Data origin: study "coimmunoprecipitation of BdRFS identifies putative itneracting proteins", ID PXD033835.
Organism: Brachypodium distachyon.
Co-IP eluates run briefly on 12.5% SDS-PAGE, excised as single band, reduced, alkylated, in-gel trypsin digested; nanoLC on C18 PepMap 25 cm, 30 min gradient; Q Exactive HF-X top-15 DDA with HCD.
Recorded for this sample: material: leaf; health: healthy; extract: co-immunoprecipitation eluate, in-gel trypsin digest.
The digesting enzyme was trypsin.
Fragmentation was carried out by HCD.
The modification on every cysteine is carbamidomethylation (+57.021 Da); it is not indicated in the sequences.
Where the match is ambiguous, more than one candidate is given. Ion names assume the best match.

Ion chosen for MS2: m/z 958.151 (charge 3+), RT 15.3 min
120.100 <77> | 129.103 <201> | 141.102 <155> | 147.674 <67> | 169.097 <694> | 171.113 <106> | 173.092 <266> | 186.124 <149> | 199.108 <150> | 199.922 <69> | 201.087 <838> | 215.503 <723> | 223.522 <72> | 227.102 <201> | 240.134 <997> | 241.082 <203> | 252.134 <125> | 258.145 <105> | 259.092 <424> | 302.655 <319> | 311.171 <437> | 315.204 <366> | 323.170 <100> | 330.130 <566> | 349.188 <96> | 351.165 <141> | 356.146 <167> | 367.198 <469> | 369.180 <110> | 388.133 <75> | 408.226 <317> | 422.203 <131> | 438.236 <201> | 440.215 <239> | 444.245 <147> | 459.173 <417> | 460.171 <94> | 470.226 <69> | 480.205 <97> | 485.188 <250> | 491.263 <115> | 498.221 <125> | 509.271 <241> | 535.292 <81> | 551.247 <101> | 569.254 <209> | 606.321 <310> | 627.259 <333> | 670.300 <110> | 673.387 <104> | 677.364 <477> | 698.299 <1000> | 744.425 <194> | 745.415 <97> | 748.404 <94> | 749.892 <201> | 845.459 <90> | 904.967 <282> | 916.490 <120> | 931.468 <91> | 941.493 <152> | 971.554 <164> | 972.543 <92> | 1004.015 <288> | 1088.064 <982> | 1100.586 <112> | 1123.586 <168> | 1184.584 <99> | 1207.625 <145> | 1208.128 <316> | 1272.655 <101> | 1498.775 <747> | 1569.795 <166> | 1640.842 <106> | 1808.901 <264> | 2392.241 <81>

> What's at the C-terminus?
K, that is, lysine.

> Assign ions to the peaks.
- y(3), 315.204
- y(4), 444.245
- y(6), 673.387
- y(7), 744.425
- y(10), 971.554
- y(11), 1100.586
- y(13), 1272.655
- y(15), 1498.775
- y(15)++, 749.892
- y(16), 1569.795
- y(17), 1640.842
- y(19)++, 904.967
- y(21)++, 1004.015
- y(23)++, 1088.064
- y(24)++, 1123.586
- y(26)++, 1207.625
- b(2), 201.087
- b(3), 330.130
- b(4), 459.173
- b(6), 627.259
- b(7), 698.299
- y(1)-H2O, 129.103
- a(2), 173.092
- a(7), 670.300
- internal PA-CO, 141.102
- internal PA, 169.097
- internal AV, 171.113
- internal PT, 199.108
- internal EP, 227.102
- internal PAA, 240.134
- internal EE-H2O, 241.082
- internal KE, 258.145
- internal EE, 259.092
- internal AAPA, 311.171
- internal EEP, 356.146
- internal PAPT, 367.198
- internal EEE, 388.133
- internal PAAPA, 408.226
- internal PTPAA, 438.236
- internal EEEP, 485.188
- internal PTPAAA, 509.271
- y(26)++ isotope, 1208.128

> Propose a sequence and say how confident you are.
AEEEPAAPAPTPAAAPETAEGAVATKEPAK
Certainty: near certain
Runners-up: n/a